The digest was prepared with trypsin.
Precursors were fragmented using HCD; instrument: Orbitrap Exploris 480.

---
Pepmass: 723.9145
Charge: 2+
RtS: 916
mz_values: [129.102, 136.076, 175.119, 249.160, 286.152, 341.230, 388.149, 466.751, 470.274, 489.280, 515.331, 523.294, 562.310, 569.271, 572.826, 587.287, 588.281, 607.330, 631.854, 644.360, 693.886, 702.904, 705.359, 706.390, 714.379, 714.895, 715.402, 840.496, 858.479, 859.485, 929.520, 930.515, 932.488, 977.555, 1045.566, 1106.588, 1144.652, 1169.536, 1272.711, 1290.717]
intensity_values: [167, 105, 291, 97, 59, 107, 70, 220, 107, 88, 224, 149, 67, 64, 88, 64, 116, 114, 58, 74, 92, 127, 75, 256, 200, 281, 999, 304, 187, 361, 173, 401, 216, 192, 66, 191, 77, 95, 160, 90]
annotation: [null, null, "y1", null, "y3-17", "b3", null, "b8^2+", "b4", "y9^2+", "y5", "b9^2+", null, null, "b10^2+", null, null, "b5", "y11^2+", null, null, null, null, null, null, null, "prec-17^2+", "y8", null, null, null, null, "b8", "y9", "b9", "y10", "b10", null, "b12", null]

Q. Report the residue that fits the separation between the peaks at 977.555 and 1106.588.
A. A gap of 129.033 fits glutamate (E), residue mass 129.043.

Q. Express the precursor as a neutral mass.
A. Subtract 1.00728 from the m/z and multiply the result by 2: 1445.814 Da.

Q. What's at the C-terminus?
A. R, that is, arginine.

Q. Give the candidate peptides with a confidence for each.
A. ALREHPVEIVGAR
Estimated confidence: high, 99%

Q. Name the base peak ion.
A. That's prec-17^2+ at m/z 715.402, in other words the whole peptide after loss of ammonia.